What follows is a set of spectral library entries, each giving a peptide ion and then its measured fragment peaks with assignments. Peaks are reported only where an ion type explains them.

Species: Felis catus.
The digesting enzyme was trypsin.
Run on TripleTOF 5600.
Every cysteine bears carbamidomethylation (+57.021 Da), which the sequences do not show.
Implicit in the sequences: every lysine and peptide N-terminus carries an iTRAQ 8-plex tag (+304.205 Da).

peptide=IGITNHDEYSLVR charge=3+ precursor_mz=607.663
110.071|75.3 (imm H)
136.076|28.6 (imm Y)
158.092|13.8 (y1-NH3)
175.118|45.4 (y1)
215.138|10.6 (int IT)
253.091|9.7 (int HD)
257.157|10.1 (y2-NH3)
390.298|11.4 (a1)
418.293|62.2 (b1)
474.301|15.7 (y4)
475.322|100.0 (b2)
528.283|12.0 (b7++)
560.407|17.6 (a3)
588.399|12.0 (b3)
637.359|21.4 (y5)
748.384|10.1 (y6-H2O)
766.410|27.9 (y6)
785.485|14.0 (b5-H2O)
803.484|35.0 (b5)
881.430|58.5 (y7)
1018.485|12.0 (y8)
1038.558|12.7 (b7-NH3)
1132.541|10.1 (y9)
Est. probability: 0.99

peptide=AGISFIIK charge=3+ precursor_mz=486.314
376.245|36.7 (b1)
433.269|50.9 (b2)
451.316|100.0 (y1)
518.355|19.4 (a3)
546.362|14.0 (b3)
564.398|67.2 (y2)
615.380|56.1 (b4-H2O)
633.391|49.9 (b4)
762.454|15.1 (b5-H2O)
780.459|37.2 (b5)
893.547|6.7 (b6)
Est. probability: 0.99